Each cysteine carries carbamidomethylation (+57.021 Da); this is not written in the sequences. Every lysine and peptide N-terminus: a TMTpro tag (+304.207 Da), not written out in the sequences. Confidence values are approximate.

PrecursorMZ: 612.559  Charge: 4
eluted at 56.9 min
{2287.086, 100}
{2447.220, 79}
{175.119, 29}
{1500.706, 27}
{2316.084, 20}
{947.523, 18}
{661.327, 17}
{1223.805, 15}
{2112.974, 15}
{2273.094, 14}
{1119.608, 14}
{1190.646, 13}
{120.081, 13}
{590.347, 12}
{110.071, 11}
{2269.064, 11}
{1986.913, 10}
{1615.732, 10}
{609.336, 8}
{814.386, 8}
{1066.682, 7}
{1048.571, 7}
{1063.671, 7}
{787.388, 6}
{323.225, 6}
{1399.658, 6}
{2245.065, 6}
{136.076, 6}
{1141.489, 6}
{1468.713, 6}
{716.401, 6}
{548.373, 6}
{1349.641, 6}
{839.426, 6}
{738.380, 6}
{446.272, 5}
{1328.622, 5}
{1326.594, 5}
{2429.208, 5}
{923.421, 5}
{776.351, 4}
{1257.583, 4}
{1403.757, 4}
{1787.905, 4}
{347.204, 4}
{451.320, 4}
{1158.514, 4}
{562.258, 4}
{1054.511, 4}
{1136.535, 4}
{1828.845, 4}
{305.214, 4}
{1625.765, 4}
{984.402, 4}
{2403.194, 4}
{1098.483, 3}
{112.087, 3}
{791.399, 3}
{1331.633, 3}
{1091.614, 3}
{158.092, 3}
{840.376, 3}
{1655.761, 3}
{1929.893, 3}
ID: none found
Observed mass: 2446.207 Da

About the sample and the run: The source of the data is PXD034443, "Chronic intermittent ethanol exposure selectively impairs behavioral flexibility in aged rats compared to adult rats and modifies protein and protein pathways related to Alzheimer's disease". Organism(s): Rattus norvegicus. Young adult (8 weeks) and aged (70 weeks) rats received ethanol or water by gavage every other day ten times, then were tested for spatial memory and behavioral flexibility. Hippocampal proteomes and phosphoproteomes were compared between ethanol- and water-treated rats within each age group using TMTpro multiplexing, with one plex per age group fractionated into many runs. Sample details: material: hippocampus; time: aged (70 weeks old at start); tmt mix: ethanol gavage and water gavage rats; fraction: 20. Proteins were subjected to digestion with trypsin. Source instrument: Q Exactive HF.